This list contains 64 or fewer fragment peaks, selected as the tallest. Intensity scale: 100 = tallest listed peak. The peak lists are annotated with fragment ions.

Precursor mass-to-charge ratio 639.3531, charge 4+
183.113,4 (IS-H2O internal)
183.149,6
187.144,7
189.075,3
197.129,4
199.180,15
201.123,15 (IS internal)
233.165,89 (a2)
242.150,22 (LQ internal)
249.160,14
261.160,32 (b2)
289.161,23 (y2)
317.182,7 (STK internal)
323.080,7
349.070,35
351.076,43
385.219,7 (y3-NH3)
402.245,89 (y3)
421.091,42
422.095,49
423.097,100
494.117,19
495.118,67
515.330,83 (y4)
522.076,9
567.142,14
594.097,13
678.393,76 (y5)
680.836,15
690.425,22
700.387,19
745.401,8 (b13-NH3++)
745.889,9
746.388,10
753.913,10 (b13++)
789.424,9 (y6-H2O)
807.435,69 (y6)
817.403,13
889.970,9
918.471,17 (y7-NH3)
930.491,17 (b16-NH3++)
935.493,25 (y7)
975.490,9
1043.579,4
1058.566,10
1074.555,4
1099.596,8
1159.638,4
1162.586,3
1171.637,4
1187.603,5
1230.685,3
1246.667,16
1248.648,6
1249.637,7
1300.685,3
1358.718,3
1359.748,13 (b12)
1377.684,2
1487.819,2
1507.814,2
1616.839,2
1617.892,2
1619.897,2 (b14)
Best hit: FISTKLPDKTVEFLQEYIINR [0.99]
Molecular formula: C119H188N28O34
Monoisotopic mass: 2553.3843 Da
Precursor error: -0.4 ppm
Intensity explained: 49%
Bonds covered: 9 of 20
Source protein: A-kinase anchor protein 8 (Akap8, Q9DBR0)
Protein's organism: Mus musculus
Residues whose order the peaks leave open: F1-I2, S3-E12, N20-R21

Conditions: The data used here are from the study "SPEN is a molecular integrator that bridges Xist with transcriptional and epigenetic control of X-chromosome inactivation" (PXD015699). The analysed material came from Mus musculus. Experimental condition: material: nuclear extract; extract: GFP-trap immunoprecipitate. Enzyme used for proteolysis: trypsin. MS/MS on Q Exactive HF-X, fragmentation by HCD.